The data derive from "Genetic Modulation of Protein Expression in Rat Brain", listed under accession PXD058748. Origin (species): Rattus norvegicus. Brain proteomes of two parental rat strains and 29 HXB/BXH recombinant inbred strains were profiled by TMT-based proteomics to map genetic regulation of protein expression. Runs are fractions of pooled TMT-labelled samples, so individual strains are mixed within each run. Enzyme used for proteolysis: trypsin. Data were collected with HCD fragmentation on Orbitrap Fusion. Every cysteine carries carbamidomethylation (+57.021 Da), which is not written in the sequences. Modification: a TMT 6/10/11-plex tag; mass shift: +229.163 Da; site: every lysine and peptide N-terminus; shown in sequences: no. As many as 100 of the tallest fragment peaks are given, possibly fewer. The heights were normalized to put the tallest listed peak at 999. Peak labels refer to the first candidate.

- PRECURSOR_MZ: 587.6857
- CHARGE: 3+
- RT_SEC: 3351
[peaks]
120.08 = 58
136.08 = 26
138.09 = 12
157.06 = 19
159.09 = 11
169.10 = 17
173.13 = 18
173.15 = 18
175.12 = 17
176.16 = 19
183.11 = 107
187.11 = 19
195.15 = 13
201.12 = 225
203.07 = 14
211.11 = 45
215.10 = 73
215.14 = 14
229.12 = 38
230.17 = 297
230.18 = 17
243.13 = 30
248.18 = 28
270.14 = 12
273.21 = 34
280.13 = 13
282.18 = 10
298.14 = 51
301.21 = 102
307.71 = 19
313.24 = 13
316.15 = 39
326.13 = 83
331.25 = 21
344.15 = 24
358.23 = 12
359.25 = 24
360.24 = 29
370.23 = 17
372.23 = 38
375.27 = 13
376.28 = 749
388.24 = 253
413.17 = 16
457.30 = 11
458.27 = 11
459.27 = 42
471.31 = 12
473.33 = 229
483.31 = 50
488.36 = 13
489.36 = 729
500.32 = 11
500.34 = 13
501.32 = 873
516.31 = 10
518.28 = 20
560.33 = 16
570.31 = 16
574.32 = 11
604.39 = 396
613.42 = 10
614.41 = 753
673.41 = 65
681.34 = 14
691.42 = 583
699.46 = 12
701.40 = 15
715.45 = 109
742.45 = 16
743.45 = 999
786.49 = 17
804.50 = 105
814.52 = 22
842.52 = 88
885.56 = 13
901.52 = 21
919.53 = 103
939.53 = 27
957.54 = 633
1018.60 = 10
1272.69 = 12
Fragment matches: 376.28 -> y1+ +K; 489.36 -> y2+ +L; 604.39 -> y3+ +D; 691.42 -> y4+ +S; 804.50 -> y5+ +L; 919.53 -> y6+ +D; 1018.60 -> y7+ +V; 574.32 -> y8++ +E; 301.21 -> b1+ +A; 388.24 -> b2+ +S; 501.32 -> b3+ +L; 614.41 -> b4+ +I; 743.45 -> b5+ +E; 842.52 -> b6+ +V; 957.54 -> b7+ +D; 1272.69 -> b10+ +LSD; 359.25 -> y1-NH3+; 673.41 -> y4-H2O+; 786.49 -> y5-H2O+; 901.52 -> y6-H2O+; 370.23 -> b2-H2O+; 483.31 -> b3-H2O+; 939.53 -> b7-H2O+; 273.21 -> a1+; 360.24 -> a2+; 473.33 -> a3+; 715.45 -> a5+; 814.52 -> a6+; 173.13 -> int SL-CO; 183.11 -> int SL-H2O; 187.11 -> int VD-CO; 201.12 -> int SL; 203.07 -> int SD; 211.11 -> int EV-H2O; 215.10 -> int VD; 215.14 -> int IE-CO; 229.12 -> int EV; 243.13 -> int IE; 298.14 -> int DLS-H2O; 316.15 -> int DLS; 326.13 -> int EVD-H2O; 344.15 -> int EVD; 230.17 -> cleaved tag
Candidate: ASLIEVDLSDLK (prob. 99%)
Calculated monoisotopic mass: 1760.0337 Da
Share of listed intensity explained: 92%
Precursor neutral mass: 1760.035 Da